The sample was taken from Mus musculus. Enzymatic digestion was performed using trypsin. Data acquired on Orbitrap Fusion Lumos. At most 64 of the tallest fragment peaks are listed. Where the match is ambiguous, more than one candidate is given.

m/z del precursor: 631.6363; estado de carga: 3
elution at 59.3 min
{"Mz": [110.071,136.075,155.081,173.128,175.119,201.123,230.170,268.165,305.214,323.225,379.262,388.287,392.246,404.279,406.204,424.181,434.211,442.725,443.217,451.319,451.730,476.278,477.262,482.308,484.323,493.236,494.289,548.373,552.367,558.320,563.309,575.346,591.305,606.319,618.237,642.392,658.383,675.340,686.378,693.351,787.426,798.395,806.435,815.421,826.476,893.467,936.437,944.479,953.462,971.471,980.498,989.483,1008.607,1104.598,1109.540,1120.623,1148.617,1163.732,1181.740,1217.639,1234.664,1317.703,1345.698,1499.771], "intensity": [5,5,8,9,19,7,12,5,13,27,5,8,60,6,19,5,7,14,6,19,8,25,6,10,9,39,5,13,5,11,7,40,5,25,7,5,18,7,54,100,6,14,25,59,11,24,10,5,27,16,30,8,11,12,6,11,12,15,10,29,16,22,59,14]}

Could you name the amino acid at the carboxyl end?
It is arginine (R).

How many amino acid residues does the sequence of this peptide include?
The peptide is 15 residues long.

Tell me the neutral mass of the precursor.
Computed: 1891.887 Da. Method: (m/z − 1.00728) × 3.

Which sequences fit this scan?
(tmtpro)-SPS(ph)QESSISLSGSSR
Probability: 98%

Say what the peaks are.
m/z 173.128: int SI-CO
m/z 175.119: y1
m/z 201.123: int SI
m/z 305.214: tag ion
m/z 392.246: b1
m/z 406.204: y4
m/z 493.236: y5
m/z 558.320: b3-H3PO4
m/z 606.319: y6
m/z 675.340: y7-H2O
m/z 686.378: b4-H3PO4
m/z 693.351: y7
m/z 806.435: y8
m/z 815.421: b5-H3PO4
m/z 893.467: y9
m/z 980.498: y10
m/z 989.483: b7-H3PO4
m/z 1109.540: y11

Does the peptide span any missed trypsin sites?
No missed sites.

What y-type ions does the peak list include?
y1, y4, y5, y6, y7, y8, y9, y10 and y11.